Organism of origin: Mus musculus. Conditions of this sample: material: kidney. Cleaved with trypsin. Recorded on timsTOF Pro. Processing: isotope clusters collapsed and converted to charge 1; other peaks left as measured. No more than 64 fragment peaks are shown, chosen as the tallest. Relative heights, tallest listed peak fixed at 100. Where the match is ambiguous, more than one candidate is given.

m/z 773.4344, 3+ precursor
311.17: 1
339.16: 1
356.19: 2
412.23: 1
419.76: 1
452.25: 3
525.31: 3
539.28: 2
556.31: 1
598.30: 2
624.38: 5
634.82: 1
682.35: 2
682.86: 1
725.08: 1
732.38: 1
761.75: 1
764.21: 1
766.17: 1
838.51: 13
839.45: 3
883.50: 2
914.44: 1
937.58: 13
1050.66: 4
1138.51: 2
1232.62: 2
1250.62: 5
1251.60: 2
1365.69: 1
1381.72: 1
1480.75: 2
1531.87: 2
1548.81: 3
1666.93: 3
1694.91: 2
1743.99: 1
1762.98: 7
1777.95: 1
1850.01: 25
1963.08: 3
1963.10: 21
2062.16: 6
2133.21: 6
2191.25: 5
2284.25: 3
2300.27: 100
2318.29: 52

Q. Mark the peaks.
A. y4 at 412.23, y5 at 525.31, y6 at 624.38, y7 at 838.51, y7^2+ at 419.76, y8 at 937.58, y9 at 1050.66, y15 at 1762.98, y16 at 1850.01, y17 at 1963.10, y18 at 2062.16, y19 at 2133.21, b4 at 356.19, b6 at 556.31, b12^2+ at 634.82, b13 at 1381.72, b15 at 1694.91, b4-17 at 339.16, b5-17 at 452.25, b6-17 at 539.28, b11-17 at 1138.51, b12-18 at 1250.62, b12-17 at 1251.60, b13-18^2+ at 682.35, b14-17^2+ at 732.38, b15-17^2+ at 839.45, p at 2318.29

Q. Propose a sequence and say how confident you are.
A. QGAVISPHYDSLLVK[+86.0368]VIAHGK
Posterior probability: 90%